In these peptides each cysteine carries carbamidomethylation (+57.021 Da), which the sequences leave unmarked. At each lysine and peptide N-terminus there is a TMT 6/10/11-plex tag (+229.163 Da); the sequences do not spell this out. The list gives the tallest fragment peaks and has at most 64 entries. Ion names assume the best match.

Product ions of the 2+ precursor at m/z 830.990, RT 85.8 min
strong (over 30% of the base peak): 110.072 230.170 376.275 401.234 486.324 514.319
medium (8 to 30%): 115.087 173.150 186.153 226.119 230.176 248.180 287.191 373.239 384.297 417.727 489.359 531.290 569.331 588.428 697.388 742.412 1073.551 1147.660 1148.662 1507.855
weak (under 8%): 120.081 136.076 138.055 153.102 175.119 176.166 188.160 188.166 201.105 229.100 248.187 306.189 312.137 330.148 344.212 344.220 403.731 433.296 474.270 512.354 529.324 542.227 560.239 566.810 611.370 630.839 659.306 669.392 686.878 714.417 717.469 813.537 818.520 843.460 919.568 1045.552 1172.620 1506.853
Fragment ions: 376.28 y1 +K, 489.36 y2 +L, 588.43 y3 +V, 717.47 y4 +E, 818.52 y5 +T, 919.57 y6 +T, 1147.66 y8 +PM, 287.19 b1 +G, 344.21 b2 +G, 401.23 b3 +G, 514.32 b4 +L, 611.37 b5 +P, 742.41 b6 +M, 843.46 b7 +T, 1073.55 b9 +TE, 1172.62 b10 +V, 373.24 a3, 486.32 a4, 714.42 a6, 1045.55 a9, 312.14 internal PMT-H2O, 330.15 internal PMT, 560.24 internal PMTTE, 659.31 internal PMTTEV, 230.17 cleaved tag, 1148.66 y8 isotope
Match: GGGLPMTTEVLK
Chance of being right: 99%
PTMs: only the fixed ones; Calculated monoisotopic mass: 1659.9635 Da; Share of listed intensity explained: 62%; Backbone bonds with an ion: 11 of 11; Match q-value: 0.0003; Protein: Pleckstrin homology domain-containing family A member 2 (PLEKHA2, Q9HB19); Residues: 119-130; Neutral mass: 1659.965 Da; Order taken from the database: none

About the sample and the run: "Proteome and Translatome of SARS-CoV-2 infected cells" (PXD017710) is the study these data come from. The biological material was derived from Homo sapiens. Experimental condition: run type: fraction series; material: cells; fraction: 5. The sample was digested using trypsin. For these measurements the instrument was Q Exactive HF and fragmentation was done by HCD.